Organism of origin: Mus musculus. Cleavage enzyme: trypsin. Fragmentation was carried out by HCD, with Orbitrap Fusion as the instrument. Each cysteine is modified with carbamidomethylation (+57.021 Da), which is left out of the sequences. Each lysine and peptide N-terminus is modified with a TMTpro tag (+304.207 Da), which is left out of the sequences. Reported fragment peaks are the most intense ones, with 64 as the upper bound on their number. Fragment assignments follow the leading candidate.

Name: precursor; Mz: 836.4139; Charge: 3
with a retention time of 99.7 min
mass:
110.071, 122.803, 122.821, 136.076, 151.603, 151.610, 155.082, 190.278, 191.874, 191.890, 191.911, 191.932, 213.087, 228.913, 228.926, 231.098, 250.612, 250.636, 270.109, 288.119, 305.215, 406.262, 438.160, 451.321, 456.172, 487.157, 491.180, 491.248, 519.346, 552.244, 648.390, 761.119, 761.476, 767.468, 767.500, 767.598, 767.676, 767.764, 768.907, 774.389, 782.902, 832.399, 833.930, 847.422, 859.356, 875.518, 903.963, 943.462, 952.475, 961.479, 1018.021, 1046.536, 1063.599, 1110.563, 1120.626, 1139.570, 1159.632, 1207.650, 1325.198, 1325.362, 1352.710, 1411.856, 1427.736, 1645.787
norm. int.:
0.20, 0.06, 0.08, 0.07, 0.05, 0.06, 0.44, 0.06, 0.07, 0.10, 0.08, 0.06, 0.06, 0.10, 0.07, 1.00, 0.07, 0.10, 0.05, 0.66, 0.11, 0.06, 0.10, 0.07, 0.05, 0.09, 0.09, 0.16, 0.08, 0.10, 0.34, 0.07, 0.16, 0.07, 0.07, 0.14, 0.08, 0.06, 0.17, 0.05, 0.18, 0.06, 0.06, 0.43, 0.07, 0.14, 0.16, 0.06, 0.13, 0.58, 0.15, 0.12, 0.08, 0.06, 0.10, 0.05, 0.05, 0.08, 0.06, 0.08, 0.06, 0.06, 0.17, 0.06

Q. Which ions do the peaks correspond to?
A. 231.098: y2, 288.119: y3, 961.479: b15++, 155.082: int(GP), 847.422: b13++, 648.390: b3, 110.071: imm H, 782.902: b12++, 1427.736: b11, 903.963: b14++, 761.476: b4, 1018.021: b16++, 875.518: b5, 952.475: b15-H2O++, 1046.536: b17++, 305.215: tag ion, 1120.626: b8, 1207.650: b9, 1063.599: b7, 519.346: b2, 136.076: imm Y, 1352.710: b10-H2O, 213.087: y2-H2O, 406.262: b1, 1110.563: b18++, 270.109: y3-H2O, 774.389: b12-NH3++, 456.172: y5-NH3

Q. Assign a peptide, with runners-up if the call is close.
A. TIELNSTGSYGHELDLGQGPD
Conf.: high, 99%

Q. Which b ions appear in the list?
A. b1, b2, b3, b4, b5, b7, b8, b9, b11, b12, b13, b14, b15, b16, b17 and b18.

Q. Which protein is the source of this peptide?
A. Protein bassoon (Bsn, O88737), residues 943 to 963.

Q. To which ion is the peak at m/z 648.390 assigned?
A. The peak at m/z 648.390 is the ion b3, which here means the first 3 residues (TIE), charge 1+.

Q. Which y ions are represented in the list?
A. y2 and y3.